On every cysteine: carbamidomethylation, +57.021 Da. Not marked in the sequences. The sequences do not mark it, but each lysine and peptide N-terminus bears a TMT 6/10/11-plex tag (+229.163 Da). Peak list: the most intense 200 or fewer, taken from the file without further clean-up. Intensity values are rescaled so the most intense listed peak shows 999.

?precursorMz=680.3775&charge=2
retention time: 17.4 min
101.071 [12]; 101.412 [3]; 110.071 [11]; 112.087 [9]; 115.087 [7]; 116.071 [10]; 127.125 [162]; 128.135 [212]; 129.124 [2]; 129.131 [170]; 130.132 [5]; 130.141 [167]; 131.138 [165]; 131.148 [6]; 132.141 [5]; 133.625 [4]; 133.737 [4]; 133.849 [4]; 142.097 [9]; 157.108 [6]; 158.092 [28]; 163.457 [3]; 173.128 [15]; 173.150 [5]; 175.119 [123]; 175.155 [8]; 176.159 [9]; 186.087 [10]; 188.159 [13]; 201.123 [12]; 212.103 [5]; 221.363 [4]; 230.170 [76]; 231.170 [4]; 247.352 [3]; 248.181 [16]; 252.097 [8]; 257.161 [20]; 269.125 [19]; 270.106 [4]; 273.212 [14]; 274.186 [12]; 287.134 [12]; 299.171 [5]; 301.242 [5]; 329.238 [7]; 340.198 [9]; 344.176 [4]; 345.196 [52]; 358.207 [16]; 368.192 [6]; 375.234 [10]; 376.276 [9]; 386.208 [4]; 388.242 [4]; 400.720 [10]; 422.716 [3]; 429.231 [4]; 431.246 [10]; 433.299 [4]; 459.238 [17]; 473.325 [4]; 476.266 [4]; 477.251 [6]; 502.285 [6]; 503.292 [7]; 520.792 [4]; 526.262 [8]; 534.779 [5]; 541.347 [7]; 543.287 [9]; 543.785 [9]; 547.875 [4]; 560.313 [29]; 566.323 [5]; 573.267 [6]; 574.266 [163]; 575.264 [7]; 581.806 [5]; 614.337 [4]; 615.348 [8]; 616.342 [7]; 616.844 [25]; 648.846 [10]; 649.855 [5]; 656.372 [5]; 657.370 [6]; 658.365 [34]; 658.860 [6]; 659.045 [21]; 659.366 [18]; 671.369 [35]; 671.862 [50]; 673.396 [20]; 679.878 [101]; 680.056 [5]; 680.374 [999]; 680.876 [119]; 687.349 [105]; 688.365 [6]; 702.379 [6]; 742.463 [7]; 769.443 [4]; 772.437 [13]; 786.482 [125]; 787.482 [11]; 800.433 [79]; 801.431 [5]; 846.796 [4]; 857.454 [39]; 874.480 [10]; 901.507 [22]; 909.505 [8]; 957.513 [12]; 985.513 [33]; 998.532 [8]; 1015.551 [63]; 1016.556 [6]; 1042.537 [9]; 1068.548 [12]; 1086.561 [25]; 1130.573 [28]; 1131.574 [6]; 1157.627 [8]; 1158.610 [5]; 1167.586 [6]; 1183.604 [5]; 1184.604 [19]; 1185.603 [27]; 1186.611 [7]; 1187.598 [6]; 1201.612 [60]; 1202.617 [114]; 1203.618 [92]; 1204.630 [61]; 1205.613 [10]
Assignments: 175.119 (y1 +R) | 274.186 (y2 +V) | 375.234 (y3 +T) | 503.292 (y4 +Q) | 560.313 (y5 +G) | 673.396 (y6 +I) | 786.482 (y7 +L) | 901.507 (y8 +D) | 1015.551 (y9 +N) | 345.196 (b1 +D) | 459.238 (b2 +N) | 574.266 (b3 +D) | 687.349 (b4 +L) | 800.433 (b5 +I) | 857.454 (b6 +G) | 985.513 (b7 +Q) | 1086.561 (b8 +T) | 157.108 (y1-18) | 158.092 (y1-17) | 257.161 (y2-17) | 358.207 (y3-17) | 543.287 (y5-17) | 656.372 (y6-17) | 998.532 (y9-17) | 1068.548 (b8-18) | 431.246 (a2) | 772.437 (a5) | 957.513 (a7) | 671.369 (prec-18^2) | 671.862 (prec-17^2) | 680.374 (prec^2) | 173.128 (internal TV-28) | 186.087 (internal GQ) | 201.123 (internal TV) | 269.125 (internal GQT-18) | 287.134 (internal GQT) | 299.171 (internal IGQ) | 101.071 (immonium Q) | 112.087 (immonium R-17) | 230.170 (intact tag) | 127.125 (reporter ion) | 128.135 (reporter ion) | 129.124 (reporter ion) | 129.131 (reporter ion) | 130.132 (reporter ion) | 130.141 (reporter ion) | 131.138 (reporter ion) | 131.148 (reporter ion) | 132.141 (reporter ion iso1) | 680.876 (prec^2 iso1) | 787.482 (y7 iso1) | 801.431 (b5 iso1) | 1016.556 (y9 iso1)
Leading candidate: DNDLIGQTVR
Estimated probability: 99%
Modified residues: only the fixed ones
Chemical formula: C54[13C]4H99N16[15N]O20
Matched intensity: 76%
Source protein: Transcription elongation factor SPT5 (SUPT5H, Q5ZI08)
Residues: 694-703
Taxon: Gallus gallus

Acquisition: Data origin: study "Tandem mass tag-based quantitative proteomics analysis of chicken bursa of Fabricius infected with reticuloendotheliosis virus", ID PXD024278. The sample was prepared from Gallus gallus. The sample: strain: specific-pathogen-free chicken; material: bursa of Fabricius; fraction: 5. Peptides were generated by digestion with trypsin. Spectra from Q Exactive Plus, fragmentation method HCD.